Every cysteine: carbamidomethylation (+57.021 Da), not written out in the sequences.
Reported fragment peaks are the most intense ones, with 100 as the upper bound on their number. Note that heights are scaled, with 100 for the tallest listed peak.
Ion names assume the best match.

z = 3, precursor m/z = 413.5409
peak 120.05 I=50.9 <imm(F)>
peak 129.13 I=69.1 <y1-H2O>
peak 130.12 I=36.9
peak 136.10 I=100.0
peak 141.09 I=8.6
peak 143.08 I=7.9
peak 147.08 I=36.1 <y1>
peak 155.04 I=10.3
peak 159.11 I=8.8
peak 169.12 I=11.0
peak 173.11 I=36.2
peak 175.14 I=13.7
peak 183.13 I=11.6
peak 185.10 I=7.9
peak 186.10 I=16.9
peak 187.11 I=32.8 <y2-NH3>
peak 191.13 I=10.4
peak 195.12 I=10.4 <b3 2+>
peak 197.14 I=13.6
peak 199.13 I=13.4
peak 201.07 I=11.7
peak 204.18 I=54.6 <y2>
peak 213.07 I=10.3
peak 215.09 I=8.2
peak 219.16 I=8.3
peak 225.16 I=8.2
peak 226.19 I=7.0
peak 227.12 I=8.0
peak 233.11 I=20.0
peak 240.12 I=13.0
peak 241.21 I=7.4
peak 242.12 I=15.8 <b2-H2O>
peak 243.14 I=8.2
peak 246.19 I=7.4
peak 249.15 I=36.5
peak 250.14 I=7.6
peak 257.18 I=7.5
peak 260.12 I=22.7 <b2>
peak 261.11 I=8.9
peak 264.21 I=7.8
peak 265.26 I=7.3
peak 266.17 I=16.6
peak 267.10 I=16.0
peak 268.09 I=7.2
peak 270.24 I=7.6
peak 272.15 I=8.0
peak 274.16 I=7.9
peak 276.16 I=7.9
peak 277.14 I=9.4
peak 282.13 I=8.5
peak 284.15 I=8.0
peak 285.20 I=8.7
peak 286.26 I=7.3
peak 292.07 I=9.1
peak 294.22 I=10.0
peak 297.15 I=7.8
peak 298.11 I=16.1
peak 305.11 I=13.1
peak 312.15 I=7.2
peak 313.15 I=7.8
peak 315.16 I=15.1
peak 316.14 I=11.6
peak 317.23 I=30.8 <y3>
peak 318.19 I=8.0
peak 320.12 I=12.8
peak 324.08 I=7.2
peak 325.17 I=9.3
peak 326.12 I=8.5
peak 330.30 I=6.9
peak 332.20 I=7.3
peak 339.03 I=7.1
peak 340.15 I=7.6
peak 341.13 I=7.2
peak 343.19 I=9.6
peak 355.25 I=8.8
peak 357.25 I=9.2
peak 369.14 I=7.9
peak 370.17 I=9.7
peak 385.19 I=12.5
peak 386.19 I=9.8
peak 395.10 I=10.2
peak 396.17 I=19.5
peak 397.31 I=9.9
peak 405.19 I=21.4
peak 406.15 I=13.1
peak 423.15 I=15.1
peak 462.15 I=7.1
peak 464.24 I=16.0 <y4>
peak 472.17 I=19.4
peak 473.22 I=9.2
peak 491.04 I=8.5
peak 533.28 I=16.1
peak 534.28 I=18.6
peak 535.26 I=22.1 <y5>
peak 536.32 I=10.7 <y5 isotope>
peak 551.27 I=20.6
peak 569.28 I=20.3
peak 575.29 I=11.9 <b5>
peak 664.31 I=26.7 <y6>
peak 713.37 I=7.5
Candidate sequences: {"MKEN(+0.98)AEAFLGK": "99%"}
Molecular formula: C54H87N13O18S | Theoretical neutral mass: 1237.6013 Da | Explained intensity: 28% | Order taken from the database: M1-K2, N4-A5

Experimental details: Origin (species): Plasmodium berghei anka. Conditions of this sample: strain: ANKA. Fragments were measured at unit resolution, so match them within 0.5 m/z.